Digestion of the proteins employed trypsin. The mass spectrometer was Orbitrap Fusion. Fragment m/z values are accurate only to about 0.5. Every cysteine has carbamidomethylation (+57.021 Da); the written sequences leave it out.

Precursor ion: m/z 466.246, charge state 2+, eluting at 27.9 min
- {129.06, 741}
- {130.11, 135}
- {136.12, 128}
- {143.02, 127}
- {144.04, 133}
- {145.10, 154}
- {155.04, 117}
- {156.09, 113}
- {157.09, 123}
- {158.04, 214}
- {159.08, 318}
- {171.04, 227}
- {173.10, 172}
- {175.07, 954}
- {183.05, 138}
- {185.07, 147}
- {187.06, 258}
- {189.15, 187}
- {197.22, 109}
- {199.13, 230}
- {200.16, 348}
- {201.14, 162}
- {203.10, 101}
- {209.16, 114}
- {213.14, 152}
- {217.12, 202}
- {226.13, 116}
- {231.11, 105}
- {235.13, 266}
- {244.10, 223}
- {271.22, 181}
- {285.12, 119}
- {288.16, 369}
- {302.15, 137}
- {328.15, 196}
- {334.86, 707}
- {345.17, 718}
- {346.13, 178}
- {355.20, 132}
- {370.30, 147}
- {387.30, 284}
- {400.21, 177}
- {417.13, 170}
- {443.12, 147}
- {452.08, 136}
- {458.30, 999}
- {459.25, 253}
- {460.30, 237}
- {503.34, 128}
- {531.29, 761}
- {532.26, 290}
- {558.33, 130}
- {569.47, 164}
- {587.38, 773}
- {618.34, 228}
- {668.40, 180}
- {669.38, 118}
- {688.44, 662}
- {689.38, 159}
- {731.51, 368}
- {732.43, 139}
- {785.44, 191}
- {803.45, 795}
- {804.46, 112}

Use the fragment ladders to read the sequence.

The 2+ precursor ion, m/z 466.246, has neutral mass 930.477 Da.

y ladder, read from the C-terminal end, beginning with water plus a proton (19.018):
y1 175.07: +156.05 = R
y2 288.16: +113.09 = L/I
y3 387.30: +99.14 = V
y4 458.30: +71.00 = A
y5 587.38: +129.08 = E
y6 688.44: +101.06 = T
y7 803.45: +115.01 = D
Going from the last y ion to the whole peptide (MH+): 128.03 = a mass that would fit K/Q, or A + G

b-ion ladder, read starting at the N-terminus, from a single proton (1.007):
b? 129.06: +128.05 = a mass that would fit K/Q, or A + G
b? 244.10: +115.04 = D
b? 345.17: +101.07 = T

These steps get as far as [gap 128.05]DTEAVLR, leaving the gaps open. Leu and Ile weigh the same, so both are written L.

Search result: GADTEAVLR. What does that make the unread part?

128.05 = GA (calculated 128.059)
Calculated mass 930.477 Da; observed 930.477 Da.

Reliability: 0.99
Interpreted peaks: {"y4": 458.30, "y1": 175.07, "y7": 803.45, "y5": 587.38, "b2": 129.06, "b4": 345.17, "y6": 688.44, "y2": 288.16, "y3": 387.30, "y4 isotope": 459.25, "b3": 244.10, "y7-H2O": 785.44, "y2-NH3": 271.22, "y6 isotope": 689.38, "y3-NH3": 370.30, "y1-H2O": 157.09, "b3-H2O": 226.13, "y7 isotope": 804.46}